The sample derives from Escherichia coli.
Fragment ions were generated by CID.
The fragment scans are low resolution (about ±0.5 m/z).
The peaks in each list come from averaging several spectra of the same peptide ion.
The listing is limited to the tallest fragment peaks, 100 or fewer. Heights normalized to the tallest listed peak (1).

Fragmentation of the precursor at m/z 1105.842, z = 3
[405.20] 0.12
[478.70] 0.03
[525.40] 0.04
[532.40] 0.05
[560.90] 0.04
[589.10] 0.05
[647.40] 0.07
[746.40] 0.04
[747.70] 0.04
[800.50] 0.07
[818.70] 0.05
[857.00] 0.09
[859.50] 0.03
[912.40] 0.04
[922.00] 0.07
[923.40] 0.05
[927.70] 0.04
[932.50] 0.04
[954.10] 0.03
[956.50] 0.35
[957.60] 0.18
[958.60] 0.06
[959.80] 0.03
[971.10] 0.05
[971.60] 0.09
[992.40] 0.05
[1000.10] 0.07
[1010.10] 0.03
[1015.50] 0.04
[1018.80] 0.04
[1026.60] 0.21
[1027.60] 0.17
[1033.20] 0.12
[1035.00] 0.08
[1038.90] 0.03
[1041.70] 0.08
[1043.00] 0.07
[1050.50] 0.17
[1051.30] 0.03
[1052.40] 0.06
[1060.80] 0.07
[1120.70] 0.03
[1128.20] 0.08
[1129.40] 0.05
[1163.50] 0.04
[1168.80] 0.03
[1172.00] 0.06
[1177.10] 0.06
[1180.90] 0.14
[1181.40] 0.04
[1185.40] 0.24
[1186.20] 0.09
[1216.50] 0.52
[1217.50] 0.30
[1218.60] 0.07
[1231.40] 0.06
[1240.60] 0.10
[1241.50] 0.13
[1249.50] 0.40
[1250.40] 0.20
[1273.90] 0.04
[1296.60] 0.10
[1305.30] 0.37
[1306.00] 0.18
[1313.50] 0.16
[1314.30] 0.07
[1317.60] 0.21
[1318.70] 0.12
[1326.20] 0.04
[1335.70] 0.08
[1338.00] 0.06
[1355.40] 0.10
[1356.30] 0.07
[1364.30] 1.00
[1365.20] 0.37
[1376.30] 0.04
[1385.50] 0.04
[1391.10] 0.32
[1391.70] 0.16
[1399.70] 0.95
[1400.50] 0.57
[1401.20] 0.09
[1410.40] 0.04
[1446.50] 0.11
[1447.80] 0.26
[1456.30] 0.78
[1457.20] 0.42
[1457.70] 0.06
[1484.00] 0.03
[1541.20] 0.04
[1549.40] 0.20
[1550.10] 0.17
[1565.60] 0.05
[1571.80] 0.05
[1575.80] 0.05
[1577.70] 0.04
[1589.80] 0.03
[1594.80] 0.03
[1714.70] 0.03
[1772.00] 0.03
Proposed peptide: M[+15.9949]AWLATQENGEQVEHEETPYPLVDDLER, probability 0.99
Mods: oxidation on M1; Share of listed intensity explained: 51%; Source protein: tRNA (cytidine/uridine-2'-O-)-methyltransferase TrmJ (trmJ, P0AE01); Organism: Escherichia coli; Order not fixed by the main ion series: M1-A2, G10-E11, Q12-E14, H15-E16, P19-Y20, D25-R28
Peak identities:
- 1364.30: y23 2+
- 1399.70: y24 2+
- 1456.30: y25 2+
- 1216.50: y10
- 1249.50: y21 2+
- 956.50: y8
- 1217.50: y10 isotope
- 1185.40: y20 2+
- 1317.60: y11
- 1549.40: y26 2+
- 957.60: y8 isotope
- 1050.50: b18 2+
- 1313.50: y22 2+
- 1180.90: b20 2+
- 1033.20: y26 3+
- 405.20: b3
- 1318.70: y11 isotope
- 1446.50: y12
- 1240.60: y21-H2O 2+
- 857.00: y14 2+
- 1035.00: y17 2+
- 1128.20: y19 2+
- 647.40: y5
- 1000.10: b17 2+
- 532.40: y4
- 589.10: b5
- 746.40: y6
- 859.50: y7